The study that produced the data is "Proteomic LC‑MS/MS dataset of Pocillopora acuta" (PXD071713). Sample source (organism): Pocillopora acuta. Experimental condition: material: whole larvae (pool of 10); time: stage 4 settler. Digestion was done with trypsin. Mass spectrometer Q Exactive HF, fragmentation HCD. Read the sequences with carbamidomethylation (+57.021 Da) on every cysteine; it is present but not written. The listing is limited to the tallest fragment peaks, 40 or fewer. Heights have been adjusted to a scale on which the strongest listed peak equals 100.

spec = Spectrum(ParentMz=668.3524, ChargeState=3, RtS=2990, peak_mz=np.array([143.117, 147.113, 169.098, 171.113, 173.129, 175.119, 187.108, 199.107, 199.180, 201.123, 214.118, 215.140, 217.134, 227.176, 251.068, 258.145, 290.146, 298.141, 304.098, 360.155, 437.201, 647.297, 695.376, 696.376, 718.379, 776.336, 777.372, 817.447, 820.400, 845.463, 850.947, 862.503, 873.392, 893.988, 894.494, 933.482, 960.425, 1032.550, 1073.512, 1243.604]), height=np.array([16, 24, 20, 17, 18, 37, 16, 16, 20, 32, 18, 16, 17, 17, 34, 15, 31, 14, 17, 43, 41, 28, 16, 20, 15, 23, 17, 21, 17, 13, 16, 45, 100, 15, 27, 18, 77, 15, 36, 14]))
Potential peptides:
1. VSEIFALGILSPEELDDR | 0.90
Modified residues: none | Chemical formula: C89H143N21O31 | Calculated mass: 2002.0259 Da | Mass error: +4.7 ppm | Bond coverage: 10 of 17
Assigned peaks: 143.117: int LG-CO; 169.098: b2-H2O+; 171.113: int LG; 173.129: int LS-CO; 175.119: y1+; 187.108: b2+; 199.180: int IL-CO; 201.123: int LS; 227.176: int IL; 290.146: y2+; 298.141: b3-H2O+; 437.201: y7++; 647.297: y5+; 776.336: y6+; 817.447: b8+; 873.392: y7+; 960.425: y8+; 1073.512: y9+; 1243.604: y11+